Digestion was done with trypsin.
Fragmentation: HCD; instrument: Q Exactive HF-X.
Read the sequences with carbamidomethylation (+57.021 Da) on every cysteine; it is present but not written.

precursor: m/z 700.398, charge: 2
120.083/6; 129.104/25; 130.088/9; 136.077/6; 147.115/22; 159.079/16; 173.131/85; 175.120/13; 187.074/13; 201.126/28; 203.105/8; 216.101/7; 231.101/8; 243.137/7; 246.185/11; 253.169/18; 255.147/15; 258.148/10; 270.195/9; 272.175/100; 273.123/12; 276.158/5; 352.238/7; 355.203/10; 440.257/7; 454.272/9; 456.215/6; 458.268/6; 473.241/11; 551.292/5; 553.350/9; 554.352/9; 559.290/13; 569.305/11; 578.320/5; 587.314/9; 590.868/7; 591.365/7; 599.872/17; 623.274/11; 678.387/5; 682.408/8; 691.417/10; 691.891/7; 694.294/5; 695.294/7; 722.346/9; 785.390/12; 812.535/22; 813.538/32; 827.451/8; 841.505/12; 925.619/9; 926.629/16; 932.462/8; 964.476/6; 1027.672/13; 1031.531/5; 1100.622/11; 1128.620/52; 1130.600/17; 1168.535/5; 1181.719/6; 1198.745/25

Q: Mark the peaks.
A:
- imm F, 120.083
- y(1), 175.120
- b(2)-NH3, 253.169
- y(2)-NH3, 255.147
- b(2), 270.195
- y(2), 272.175
- b(3)-NH3, 352.238
- y(5), 559.290
- precursor-NH3++, 691.891
- y(7), 785.390
- b(7), 841.505
- y(8), 932.462
- y(9), 1031.531
- a(10), 1100.622
- b(10), 1128.620
- y(10), 1130.600

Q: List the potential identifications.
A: IRVVFPEGTEPR, probability 0.99
Apparently also in the isolation window: SIGNTILPEKVVK/2 at m/z 699.43, with y(1) 147.115, b(2) 201.126, y(2) 246.185, b(3) 258.148, b(5) 473.241, y(7) 812.535, y(8) 925.619